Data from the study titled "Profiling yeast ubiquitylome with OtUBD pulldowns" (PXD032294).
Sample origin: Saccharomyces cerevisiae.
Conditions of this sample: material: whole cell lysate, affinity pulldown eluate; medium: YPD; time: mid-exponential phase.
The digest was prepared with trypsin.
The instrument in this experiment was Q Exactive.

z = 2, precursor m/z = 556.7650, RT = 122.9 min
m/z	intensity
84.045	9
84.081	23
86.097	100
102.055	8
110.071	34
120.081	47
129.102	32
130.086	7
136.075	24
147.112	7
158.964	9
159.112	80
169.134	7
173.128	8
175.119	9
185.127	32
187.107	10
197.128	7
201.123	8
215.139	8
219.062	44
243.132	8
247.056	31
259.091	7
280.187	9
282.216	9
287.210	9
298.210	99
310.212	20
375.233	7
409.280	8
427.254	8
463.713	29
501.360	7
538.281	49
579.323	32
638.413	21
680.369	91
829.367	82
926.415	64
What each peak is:
y1 +R 175.12
y3 +LS 375.23
y5 +GF 579.32
y6 +T 680.37
y7 +C(+45.99) 829.37
y8 +P 926.42
y8^2+ 463.71
b2 +SV 187.11
a2 159.11
internal VP-CO 169.13
internal LS-CO 173.13
internal VP 197.13
internal LS 201.12
internal PC(+45.99)-CO 219.06
internal PC(+45.99) 247.06
imm(L/I) 86.10
imm(F) 120.08
Candidates: {"SVPC(+45.99)TGFLSR": "99%"}
PTMs: methylthio (MMTS) blocking on C4 | Elemental formula: C47H77N13O14S2 | Share of listed intensity explained: 59% | Protein match: Long-chain-fatty-acid--CoA ligase 3 (FAA3, P39002) | Residues: 400-409 | Organism: Saccharomyces cerevisiae | Measured neutral mass: 1111.515 Da